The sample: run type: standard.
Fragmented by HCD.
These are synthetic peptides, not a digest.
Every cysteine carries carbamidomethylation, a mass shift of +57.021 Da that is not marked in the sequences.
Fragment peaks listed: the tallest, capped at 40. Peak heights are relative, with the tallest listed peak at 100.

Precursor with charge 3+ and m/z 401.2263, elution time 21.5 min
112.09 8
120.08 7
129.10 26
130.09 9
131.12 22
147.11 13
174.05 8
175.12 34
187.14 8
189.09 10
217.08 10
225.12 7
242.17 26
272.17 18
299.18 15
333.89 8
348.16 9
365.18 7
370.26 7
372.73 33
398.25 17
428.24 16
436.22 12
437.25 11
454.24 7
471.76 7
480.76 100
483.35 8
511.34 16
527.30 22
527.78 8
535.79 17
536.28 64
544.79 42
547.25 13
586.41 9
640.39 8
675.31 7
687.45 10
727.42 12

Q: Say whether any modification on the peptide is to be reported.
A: No, there is none to report.

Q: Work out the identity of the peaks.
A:
mz,ion
112.09,immonium R-NH3
175.12,y1
189.09,internal-SE-CO
217.08,internal-SE
225.12,b2-NH3
372.73,y6²⁺
428.24,y3-NH3
437.25,y7²⁺
471.76,y8-H2O²⁺
480.76,y8²⁺
535.79,y9-H2O²⁺
536.28,y9-NH3²⁺
544.79,y9²⁺
640.39,y5-NH3
727.42,y6-NH3

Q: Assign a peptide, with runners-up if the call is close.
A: LQSESLVNRR (0.99)

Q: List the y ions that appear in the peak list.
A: y1, y6, y7, y8 and y9.